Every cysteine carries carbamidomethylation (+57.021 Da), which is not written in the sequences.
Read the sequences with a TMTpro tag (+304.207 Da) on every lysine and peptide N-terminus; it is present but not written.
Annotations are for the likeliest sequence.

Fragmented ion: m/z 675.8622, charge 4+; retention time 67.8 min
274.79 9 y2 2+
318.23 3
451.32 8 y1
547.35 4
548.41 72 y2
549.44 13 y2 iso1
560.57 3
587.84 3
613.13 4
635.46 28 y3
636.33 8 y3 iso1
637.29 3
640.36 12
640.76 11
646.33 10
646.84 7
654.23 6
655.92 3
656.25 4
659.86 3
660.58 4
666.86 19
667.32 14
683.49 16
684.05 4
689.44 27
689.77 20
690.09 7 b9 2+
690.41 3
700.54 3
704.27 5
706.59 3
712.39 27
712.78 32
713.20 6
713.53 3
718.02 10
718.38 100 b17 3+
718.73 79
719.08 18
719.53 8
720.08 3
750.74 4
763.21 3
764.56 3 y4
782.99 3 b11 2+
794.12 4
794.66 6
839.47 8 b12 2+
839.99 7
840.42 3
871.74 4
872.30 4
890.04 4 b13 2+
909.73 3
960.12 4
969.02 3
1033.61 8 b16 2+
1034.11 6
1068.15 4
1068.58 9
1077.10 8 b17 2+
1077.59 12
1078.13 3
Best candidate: WAVSEVQHHDAITGTESPK
Conf.: secure
Runners-up: none
Precursor error: +1.2 ppm
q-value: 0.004
Neutral mass: 2699.420 Da
Residues the ladder does not order: W1-H9, D10-A11, G14-T15

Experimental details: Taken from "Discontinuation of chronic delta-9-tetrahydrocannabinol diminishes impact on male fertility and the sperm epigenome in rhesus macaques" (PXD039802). Species of origin: Macaca mulatta. The sample: run type: fraction series; material: seminal fluid; mixed conditions: pre-THC, moderate THC, heavy THC and post-discontinuation samples plus pooled reference. The digestion used trypsin. Mass spectrometer: Orbitrap Fusion. The fragment scans are low resolution (about ±0.5 m/z).